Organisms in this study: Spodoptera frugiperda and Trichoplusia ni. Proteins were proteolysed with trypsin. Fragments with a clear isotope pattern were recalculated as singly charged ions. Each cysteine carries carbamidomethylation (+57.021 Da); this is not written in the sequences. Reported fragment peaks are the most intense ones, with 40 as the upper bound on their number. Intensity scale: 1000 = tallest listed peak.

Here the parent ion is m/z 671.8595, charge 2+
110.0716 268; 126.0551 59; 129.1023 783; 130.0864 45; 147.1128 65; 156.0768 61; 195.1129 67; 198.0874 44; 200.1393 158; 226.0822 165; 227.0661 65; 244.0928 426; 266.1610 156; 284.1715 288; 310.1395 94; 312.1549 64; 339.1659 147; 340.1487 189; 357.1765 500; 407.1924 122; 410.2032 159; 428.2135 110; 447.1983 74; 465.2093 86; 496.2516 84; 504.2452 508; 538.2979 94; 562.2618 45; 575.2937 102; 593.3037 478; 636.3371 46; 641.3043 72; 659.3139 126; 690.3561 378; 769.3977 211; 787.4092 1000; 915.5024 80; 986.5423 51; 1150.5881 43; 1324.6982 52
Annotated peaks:
| m/z | ion |
|---|---|
| 147.1128 | y1 |
| 284.1715 | y2 |
| 496.2516 | y4 |
| 593.3037 | y5 |
| 690.3561 | y6 |
| 787.4092 | y7 |
| 915.5024 | y8 |
| 986.5423 | y9 |
| 244.0928 | b2 |
| 357.1765 | b3 |
| 428.2135 | b4 |
| 129.1023 | y1-H2O |
| 130.0864 | y1-NH3 |
| 266.1610 | y2-H2O |
| 575.2937 | y5-H2O |
| 769.3977 | y7-H2O |
| 226.0822 | b2-H2O |
| 227.0661 | b2-NH3 |
| 339.1659 | b3-H2O |
| 340.1487 | b3-NH3 |
| 410.2032 | b4-H2O |
| 538.2979 | b5-H2O |
| 636.3371 | b6-NH3 |
| 195.1129 | int. PP |
| 200.1393 | int. AK |
| 310.1395 | int. PPD |
| 407.1924 | int. PPPD |
| 447.1983 | int. PPDH |
| 504.2452 | int. PPPPD |
| 641.3043 | int. PPPPDH |
| 110.0716 | immonium H |
Candidate peptides:
1) QDLAKPPPPDHK	almost certain, 99%
Modified residues: none | Chemical formula: C60H95N17O18 | Monoisotopic mass: 1341.7041 Da | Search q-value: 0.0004 | Stretches of unproven order: Q1-D2, P9-D10